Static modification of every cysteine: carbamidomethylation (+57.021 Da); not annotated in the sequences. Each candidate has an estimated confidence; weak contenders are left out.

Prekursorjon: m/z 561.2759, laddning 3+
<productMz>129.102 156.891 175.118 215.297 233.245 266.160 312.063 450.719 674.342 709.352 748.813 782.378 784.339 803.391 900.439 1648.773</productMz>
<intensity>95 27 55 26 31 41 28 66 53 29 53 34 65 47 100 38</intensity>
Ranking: {"HKEGSKDPEEELQR": "90%"}
Chemical formula: C69H112N22O27
Theoretical neutral mass: 1680.8067 Da
Precursor mass error: -0.5 ppm
Explained intensity: 50%
Backbone bonds with an ion: 5 of 13
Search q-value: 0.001
Species: Caenorhabditis elegans
What each peak is: {"175.118": "y1", "266.160": "b2", "450.719": "y7^2", "674.342": "y5", "782.378": "b7", "803.391": "y6", "900.439": "y7"}

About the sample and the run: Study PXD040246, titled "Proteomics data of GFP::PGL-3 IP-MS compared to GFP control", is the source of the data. Taxonomy: Caenorhabditis elegans. Experimental condition: material: embryos; treatment: heat stress (26 °C); extract: GFP-Trap immunoprecipitation. Protease for the digest: trypsin. Instrument = Orbitrap Exploris 480; fragmentation = HCD.